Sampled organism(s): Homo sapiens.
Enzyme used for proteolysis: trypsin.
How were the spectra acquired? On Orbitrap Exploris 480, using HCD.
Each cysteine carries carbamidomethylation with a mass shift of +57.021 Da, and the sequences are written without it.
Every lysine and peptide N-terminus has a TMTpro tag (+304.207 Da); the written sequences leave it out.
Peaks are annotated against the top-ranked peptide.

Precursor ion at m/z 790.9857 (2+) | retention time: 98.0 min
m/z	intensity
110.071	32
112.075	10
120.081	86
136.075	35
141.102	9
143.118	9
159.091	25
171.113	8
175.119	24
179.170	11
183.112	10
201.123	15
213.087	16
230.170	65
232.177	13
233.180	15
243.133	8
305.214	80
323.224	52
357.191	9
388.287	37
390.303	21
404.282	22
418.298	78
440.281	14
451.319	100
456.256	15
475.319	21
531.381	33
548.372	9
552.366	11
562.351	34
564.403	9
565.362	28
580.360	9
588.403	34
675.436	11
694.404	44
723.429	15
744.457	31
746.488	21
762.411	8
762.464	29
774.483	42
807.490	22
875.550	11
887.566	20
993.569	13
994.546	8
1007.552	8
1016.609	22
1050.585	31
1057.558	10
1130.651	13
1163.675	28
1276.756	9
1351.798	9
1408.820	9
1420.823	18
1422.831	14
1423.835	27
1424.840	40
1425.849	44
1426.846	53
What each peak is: 451.32 y(1); 565.36 y(2); 694.40 y(3); 807.49 y(4); 993.57 y(5); 1050.59 y(6); 1163.68 y(7); 418.30 b(1); 531.38 b(2); 588.40 b(3); 774.48 b(4); 887.57 b(5); 1016.61 b(6); 1130.65 b(7); 390.30 a(1); 746.49 a(4); 357.19 internal-LGW; 159.09 immonium W; 305.21 whole tag
Potential peptides:
  LLGWIQ[Deamidated]NK, 0.99
Mass error: -0.9 ppm
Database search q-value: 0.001
Observed mass: 1579.957 Da